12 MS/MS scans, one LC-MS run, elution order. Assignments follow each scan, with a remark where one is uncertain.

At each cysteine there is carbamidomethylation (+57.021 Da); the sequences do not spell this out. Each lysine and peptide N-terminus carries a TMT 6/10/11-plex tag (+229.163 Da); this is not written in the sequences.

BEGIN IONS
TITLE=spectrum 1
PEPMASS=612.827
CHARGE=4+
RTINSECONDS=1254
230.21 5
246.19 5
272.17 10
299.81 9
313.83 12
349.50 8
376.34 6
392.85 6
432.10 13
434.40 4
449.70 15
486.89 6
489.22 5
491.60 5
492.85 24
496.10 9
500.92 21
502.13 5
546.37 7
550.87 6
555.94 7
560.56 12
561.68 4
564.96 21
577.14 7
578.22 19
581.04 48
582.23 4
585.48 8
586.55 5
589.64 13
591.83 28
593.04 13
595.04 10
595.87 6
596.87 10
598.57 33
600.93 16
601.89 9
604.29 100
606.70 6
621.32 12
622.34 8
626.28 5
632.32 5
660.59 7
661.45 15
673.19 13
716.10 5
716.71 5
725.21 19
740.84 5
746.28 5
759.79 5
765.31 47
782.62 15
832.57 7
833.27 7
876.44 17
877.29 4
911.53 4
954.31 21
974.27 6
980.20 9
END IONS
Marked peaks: 313.83 b4(2+), 376.34 y1, 392.85 b6(2+), 432.10 b2 or y3(2+), 489.22 b3, 500.92 b8(2+), 564.96 b9(2+), 604.29 y6(2+), 621.32 b10(2+), 626.28 b4, 673.19 y14(3+), 725.21 y8(2+), 782.62 y9(2+), 876.44 y11(2+)
Candidate sequences:
  SN[Deamidated]GHASTDQLSEEKEK (strong, 95%)
Neutral mass: 2447.279 Da

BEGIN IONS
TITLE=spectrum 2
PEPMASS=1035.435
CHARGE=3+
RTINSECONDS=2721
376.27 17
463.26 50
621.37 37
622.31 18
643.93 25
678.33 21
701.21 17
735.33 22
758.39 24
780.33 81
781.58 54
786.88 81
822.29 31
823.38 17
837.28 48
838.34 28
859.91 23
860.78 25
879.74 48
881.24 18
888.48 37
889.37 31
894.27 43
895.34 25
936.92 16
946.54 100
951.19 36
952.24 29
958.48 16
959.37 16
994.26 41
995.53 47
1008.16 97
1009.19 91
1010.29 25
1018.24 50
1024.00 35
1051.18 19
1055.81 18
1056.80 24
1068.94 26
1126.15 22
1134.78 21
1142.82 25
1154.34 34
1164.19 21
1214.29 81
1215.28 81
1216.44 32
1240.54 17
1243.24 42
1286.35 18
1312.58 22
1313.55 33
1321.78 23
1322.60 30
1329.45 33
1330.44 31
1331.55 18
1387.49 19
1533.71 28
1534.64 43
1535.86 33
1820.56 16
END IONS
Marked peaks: 376.27 y4, 463.26 y5, 621.37 b5, 622.31 b5+i, 678.33 b6, 701.21 y16(2+), 735.33 b7, 780.33 y8, 822.29 b8, 823.38 b8+i, 837.28 y9, 838.34 y9+i, 859.91 y19(2+), 888.48 y20(2+), 894.27 y10, 895.34 y10+i, 936.92 y21-H2O(2+), 951.19 y11, 958.48 b20-H2O(2+), 994.26 b10, 1008.16 y12, 1051.18 b11, 1055.81 y23(2+), 1134.78 b24(2+), 1214.29 b12 or y27(2+), 1312.58 b28-H2O(2+) or b13-NH3, 1321.78 b28(2+), 1329.45 b13, 1330.44 b13+i, 1533.71 b15
Candidate sequences:
  GGGGYGGSGDGYN[Deamidated]GFGNDGGYGGGGPGYSGGSR (strong, 90%)
Neutral mass: 3103.283 Da

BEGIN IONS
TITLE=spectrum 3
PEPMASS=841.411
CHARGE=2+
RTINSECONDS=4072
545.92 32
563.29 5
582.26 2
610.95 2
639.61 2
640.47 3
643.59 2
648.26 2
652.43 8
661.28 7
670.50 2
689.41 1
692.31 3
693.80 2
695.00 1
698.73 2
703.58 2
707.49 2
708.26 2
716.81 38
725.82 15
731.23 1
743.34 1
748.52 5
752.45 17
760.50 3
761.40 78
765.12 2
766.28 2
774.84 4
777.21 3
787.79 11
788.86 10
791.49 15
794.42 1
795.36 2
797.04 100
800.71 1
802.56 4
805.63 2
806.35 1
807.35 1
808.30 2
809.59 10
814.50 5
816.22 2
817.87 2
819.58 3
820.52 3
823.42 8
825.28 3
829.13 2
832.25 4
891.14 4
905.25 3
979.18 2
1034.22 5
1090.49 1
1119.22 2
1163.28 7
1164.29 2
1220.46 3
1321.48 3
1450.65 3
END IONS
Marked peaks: 563.29 b3, 692.31 b4, 777.21 y8, 791.49 b5, 832.25 precursor-H2O(2+), 891.14 y9, 905.25 b6, 1034.22 b7, 1163.28 b8, 1164.29 b8+i, 1220.46 b9, 1321.48 b10, 1450.65 b11
Candidate sequences:
  SFVEVNEEGTEAAA (strong, 90%)
Neutral mass: 1680.807 Da

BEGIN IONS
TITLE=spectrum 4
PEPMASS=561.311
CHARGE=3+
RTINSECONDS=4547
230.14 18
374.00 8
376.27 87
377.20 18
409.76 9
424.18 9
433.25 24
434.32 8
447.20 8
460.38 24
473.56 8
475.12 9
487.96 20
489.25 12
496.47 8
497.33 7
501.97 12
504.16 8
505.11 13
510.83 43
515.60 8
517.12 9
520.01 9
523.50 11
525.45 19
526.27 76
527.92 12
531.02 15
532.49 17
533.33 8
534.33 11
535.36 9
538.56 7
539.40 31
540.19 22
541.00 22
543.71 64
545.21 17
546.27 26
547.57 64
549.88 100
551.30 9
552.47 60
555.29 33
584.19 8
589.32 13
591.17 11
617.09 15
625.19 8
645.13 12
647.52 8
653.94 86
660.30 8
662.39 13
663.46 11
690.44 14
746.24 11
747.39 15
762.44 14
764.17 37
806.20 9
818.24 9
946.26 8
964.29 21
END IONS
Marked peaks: 376.27 y1, 377.20 y1+i, 433.25 y2, 434.32 y2+i, 460.38 b6(2+), 489.25 b2-H2O, 496.47 y7(2+), 501.97 b7-H2O(2+), 510.83 b7(2+), 547.57 y3, 555.29 precursor-H2O(3+), 625.19 b9(2+), 653.94 b10(2+), 662.39 y4
Candidate sequences:
  YNALDLTN[Deamidated]NGK (weak, 60%)
  YNALDLTNN[Deamidated]GK (very weak, 35%)
Neutral mass: 1680.911 Da

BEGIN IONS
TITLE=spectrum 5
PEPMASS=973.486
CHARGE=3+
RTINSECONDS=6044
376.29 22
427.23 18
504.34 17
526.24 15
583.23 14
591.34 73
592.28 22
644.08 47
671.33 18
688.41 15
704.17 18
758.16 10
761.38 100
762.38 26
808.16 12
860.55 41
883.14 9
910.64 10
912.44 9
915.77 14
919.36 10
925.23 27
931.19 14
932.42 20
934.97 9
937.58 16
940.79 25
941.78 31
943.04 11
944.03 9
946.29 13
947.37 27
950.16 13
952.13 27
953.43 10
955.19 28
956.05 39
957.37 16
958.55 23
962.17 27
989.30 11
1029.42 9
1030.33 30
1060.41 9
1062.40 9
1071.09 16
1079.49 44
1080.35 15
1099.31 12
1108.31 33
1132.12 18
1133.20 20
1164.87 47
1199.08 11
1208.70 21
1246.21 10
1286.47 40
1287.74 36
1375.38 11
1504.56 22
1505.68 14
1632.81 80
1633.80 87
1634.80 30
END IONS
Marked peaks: 376.29 y1, 504.34 y2, 591.34 y3, 592.28 y3+i, 644.08 y10(2+), 671.33 b4, 761.38 y5, 762.38 y5+i, 860.55 y6, 934.97 y15-H2O(2+), 1030.33 b16(2+), 1060.41 y8, 1079.49 b17(2+), 1108.31 b18(2+), 1164.87 b19(2+), 1199.08 b20-H2O(2+), 1286.47 y10, 1504.56 b11, 1505.68 b11+i, 1632.81 b12, 1633.80 b12+i
Candidate sequences:
  LDVNSNCVN[Deamidated]EEQPEAEVGISQK (weak, 50%)
  LDVNSN[Deamidated]CVNEEQPEAEVGISQK (weak, 40%)
  LDVN[Deamidated]SNCVNEEQPEAEVGISQK (very weak, 5%)
Neutral mass: 2917.436 Da

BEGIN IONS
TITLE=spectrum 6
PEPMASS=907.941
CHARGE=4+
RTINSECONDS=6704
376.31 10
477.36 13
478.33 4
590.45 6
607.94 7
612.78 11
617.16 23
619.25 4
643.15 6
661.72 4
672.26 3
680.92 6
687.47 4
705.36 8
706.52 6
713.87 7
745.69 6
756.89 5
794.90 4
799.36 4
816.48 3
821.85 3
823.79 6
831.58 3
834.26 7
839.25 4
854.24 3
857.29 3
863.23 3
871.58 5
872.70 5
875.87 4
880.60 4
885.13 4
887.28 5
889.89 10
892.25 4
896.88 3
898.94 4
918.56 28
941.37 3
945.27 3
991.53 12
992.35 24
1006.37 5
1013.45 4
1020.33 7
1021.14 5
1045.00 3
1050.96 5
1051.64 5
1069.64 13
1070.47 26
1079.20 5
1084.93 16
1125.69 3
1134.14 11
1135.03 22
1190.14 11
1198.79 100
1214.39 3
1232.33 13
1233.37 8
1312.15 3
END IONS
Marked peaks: 376.31 y1, 477.36 y2, 478.33 y2+i, 590.45 y3, 617.16 b3, 705.36 y4, 834.26 y5, 896.88 y14(2+), 918.56 b12(2+), 992.35 b13(2+), 1006.37 y7, 1020.33 b14(2+), 1070.47 b15(2+), 1135.03 b16(2+), 1198.79 b17(2+), 1232.33 y9 or b9-NH3
Candidate sequences:
  NICEGGEEMDNKFGVEQPEGDEDLTK via the M+1 peak (weak, 55%)
  N[Deamidated]ICEGGEEMDNKFGVEQPEGDEDLTK (very weak, 35%)
  NICEGGEEMDN[Deamidated]KFGVEQPEGDEDLTK (very weak, 5%)
Neutral mass: 3627.735 Da (M+1 peak)

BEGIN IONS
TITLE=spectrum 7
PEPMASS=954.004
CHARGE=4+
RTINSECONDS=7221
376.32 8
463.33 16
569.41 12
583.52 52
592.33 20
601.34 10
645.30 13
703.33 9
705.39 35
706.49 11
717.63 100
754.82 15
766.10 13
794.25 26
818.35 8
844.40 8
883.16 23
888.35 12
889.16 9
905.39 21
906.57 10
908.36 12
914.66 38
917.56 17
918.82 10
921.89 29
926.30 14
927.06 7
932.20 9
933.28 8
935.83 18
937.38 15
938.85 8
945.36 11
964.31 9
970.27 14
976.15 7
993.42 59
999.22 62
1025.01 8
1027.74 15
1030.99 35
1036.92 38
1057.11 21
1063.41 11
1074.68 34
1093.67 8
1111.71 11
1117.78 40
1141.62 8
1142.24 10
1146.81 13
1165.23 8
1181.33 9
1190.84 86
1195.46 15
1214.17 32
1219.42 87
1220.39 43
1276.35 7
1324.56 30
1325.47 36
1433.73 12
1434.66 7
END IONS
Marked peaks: none
Candidate sequences: unknown
Neutral mass: 3811.987 Da

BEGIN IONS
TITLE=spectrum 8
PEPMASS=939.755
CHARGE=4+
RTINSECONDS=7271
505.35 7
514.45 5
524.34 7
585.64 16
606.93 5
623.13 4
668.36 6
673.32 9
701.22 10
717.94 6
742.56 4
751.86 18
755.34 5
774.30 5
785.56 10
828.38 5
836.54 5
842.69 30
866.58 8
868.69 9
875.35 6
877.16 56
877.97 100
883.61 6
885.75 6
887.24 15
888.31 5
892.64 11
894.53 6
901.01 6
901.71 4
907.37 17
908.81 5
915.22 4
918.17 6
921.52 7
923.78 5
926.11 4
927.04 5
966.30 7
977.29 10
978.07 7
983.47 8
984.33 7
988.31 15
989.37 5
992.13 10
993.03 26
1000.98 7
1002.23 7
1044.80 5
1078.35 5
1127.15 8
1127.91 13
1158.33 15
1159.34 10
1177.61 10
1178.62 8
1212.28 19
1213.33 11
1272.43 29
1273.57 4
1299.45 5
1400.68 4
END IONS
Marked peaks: 673.32 b5, 755.34 y4, 774.30 b6, 785.56 y10(2+) or y18(3+), 877.97 y12(2+), 887.24 b7, 888.31 b7+i, 977.29 y14(2+), 988.31 b8, 989.37 b8+i, 1127.91 y17(2+), 1158.33 b10, 1159.34 b10+i, 1212.28 y9, 1213.33 y9+i, 1272.43 b11, 1273.57 b11+i, 1400.68 b12
Candidate sequences:
  ATDGVTLTGINQTGDQSLPSKPSSVSSYEK via the M+1 peak (moderate, 70%)
  ATDGVTLTGIN[Deamidated]QTGDQSLPSKPSSVSSYEK (very weak, 15%)
Neutral mass: 3754.991 Da (M+1 peak)

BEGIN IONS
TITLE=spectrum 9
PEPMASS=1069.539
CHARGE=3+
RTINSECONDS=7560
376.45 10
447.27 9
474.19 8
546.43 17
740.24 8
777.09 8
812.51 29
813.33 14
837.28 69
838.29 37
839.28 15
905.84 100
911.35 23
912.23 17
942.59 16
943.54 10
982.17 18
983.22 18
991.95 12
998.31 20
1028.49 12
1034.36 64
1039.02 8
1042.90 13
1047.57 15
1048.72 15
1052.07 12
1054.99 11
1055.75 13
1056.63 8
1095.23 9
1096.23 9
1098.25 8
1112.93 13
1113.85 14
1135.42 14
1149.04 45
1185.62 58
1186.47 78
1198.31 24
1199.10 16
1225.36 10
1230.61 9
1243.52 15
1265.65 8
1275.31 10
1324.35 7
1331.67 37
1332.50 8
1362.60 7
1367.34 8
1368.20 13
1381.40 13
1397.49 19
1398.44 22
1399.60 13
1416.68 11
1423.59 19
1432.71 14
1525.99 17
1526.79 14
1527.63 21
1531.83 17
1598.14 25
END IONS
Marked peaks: 447.27 y2, 474.19 b2, 546.43 y3, 837.28 b5, 838.29 b5+i, 905.84 y12(2+), 911.35 y6, 912.23 y6+i, 942.59 b12(2+), 991.95 b13(2+), 1047.57 b14-H2O(2+), 1054.99 y15(2+), 1098.25 b7, 1112.93 b15(2+), 1135.42 y16(2+), 1149.04 b16(2+), 1185.62 y17(2+), 1243.52 y18(2+), 1367.34 y20(2+), 1397.49 b10
Candidate sequences:
  DEFTN[Deamidated]TCPSDKEVEIAYSDVAK (very strong, 98%)
Neutral mass: 3205.595 Da

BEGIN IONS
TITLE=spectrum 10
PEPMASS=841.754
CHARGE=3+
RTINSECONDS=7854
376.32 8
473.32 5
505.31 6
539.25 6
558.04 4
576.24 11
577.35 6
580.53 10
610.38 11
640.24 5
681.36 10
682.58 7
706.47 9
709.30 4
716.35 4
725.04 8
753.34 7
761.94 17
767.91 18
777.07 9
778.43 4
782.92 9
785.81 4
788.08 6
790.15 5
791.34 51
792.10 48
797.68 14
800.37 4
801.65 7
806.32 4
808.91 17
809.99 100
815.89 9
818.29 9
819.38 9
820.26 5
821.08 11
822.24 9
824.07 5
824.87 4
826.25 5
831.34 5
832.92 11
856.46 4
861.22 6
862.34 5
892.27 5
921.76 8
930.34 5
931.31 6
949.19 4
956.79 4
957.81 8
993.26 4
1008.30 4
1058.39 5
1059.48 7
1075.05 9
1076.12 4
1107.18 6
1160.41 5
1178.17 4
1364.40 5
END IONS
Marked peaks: 376.32 y1, 539.25 y2, 580.53 y8(2+), 610.38 y3, 681.36 y4, 716.35 b4, 725.04 y11(2+), 800.37 y5-H2O, 818.29 y5, 831.34 b5, 1058.39 b7-NH3
Candidate sequences:
  VNCLDEN[Deamidated]GMTPLMHAAYK (strong, 85%)
Neutral mass: 2522.240 Da

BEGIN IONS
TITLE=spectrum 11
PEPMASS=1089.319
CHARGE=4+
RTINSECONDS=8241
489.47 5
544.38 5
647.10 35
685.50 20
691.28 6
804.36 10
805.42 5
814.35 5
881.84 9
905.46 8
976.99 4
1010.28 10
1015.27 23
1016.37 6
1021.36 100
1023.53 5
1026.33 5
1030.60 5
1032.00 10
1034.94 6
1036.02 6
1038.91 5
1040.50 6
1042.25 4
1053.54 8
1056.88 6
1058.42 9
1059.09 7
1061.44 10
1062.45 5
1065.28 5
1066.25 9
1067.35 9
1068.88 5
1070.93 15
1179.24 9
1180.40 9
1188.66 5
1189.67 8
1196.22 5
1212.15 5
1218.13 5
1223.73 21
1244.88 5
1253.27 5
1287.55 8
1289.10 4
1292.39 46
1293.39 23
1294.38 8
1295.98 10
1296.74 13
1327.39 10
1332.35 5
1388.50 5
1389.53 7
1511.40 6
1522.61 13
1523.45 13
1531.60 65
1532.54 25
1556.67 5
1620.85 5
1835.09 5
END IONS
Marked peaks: 647.10 b9(2+), 685.50 y4, 691.28 b4, 804.36 b5, 805.42 b5+i, 814.35 y5, 881.84 b14(2+), 905.46 b6, 1021.36 y24(3+), 1065.28 b7, 1179.24 b8, 1196.22 y17(2+), 1253.27 y18(2+), 1287.55 y19-H2O(2+), 1292.39 b9, 1293.39 b9+i, 1296.74 y19(2+), 1332.35 y20(2+), 1389.53 b10, 1522.61 y24-H2O(2+), 1531.60 y24(2+), 1620.85 b25(2+), 1835.09 b29(2+)
Candidate sequences:
  NAEFLTCNIPTSNASNNM[Oxidation]VTTEKVEN[Deamidated]GQEPVIK (very weak, 35%)
  NAEFLTCNIPTSNASNNM[Oxidation]VTTEKVENGQEPVIK via the M+1 peak (very weak, 25%)
  NAEFLTCNIPTSNASNN[Deamidated]M[Oxidation]VTTEKVENGQEPVIK (very weak, 15%)
  NAEFLTCNIPTSNASN[Deamidated]NM[Oxidation]VTTEKVENGQEPVIK (very weak, 5%)
Neutral mass: 4353.247 Da

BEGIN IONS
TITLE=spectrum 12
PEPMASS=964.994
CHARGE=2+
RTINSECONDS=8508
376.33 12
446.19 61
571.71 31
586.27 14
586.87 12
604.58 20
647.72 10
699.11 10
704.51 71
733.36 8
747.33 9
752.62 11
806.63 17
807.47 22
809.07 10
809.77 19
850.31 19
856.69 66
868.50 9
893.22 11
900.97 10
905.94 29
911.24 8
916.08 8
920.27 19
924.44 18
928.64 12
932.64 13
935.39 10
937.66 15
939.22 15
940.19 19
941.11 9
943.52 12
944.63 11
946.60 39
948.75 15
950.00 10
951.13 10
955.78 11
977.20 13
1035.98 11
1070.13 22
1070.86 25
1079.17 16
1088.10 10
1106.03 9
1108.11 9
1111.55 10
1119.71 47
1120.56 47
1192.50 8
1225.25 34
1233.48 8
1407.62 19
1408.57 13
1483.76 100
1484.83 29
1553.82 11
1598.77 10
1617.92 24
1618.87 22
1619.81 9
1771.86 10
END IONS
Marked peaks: 376.33 y1, 446.19 b2, 586.27 y3-H2O, 604.58 y3, 733.36 y4, 850.31 b6, 893.22 y5, 955.78 precursor-H2O(2+), 1192.50 y7, 1407.62 b10-NH3, 1408.57 b10-NH3+i, 1483.76 y10, 1484.83 y10+i, 1553.82 b11, 1598.77 y11
Candidate sequences:
  TN[Deamidated]GSFLWCEVEK (very strong, 98%)
Neutral mass: 1927.973 Da

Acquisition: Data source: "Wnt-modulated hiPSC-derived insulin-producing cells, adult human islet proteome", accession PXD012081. The biological source of the sample is Homo sapiens. Sample conditions: run type: fraction series; material: hiPSC-derived pancreatic endocrine cells and adult pancreatic islets (mixed in TMT pool); extract: basic pH reversed-phase peptide fraction. For digestion, trypsin was used. Fragmentation was carried out by CID, with Orbitrap Fusion as the instrument. Expect fragment mass errors of up to 0.5 m/z.